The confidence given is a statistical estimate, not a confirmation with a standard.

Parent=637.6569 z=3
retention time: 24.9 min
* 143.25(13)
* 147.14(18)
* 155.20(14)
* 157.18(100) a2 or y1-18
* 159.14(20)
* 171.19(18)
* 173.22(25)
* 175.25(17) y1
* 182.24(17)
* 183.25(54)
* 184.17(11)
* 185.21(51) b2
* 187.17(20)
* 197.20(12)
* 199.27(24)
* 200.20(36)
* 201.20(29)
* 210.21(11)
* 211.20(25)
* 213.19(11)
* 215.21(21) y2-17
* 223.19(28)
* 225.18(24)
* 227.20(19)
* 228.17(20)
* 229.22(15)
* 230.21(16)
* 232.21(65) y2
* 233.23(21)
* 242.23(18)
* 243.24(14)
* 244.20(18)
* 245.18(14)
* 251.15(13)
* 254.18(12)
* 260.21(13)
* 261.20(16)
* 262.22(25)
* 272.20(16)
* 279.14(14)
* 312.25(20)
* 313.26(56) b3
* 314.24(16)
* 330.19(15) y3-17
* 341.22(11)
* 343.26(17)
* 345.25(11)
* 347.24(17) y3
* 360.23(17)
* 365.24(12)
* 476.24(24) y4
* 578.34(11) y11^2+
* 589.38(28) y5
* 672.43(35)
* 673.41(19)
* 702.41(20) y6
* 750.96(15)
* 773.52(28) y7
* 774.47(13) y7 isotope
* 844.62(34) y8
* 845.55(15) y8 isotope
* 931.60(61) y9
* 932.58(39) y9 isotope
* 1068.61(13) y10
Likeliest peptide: AIQVTAGDSHSAALLEDGR (very strong)
PTMs: none; Formula: C79H131N25O30; Theoretical neutral mass: 1909.9494 Da; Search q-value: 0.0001; Protein match: Regulator of chromosome condensation (RCC1, A0A7M6UWD5); Measured neutral mass: 1909.949 Da; Residues whose order the peaks leave open: A1-I2, V4-D8

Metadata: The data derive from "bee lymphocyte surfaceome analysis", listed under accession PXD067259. The sample originates from Apis mellifera. Sample conditions: material: hemocytes; extract: cell-surface tryptic shaving peptides. Peptides were produced with trypsin as the protease. Spectra were recorded on Orbitrap Exploris 240 using HCD fragmentation. The fragment scans are low resolution (about ±0.5 m/z).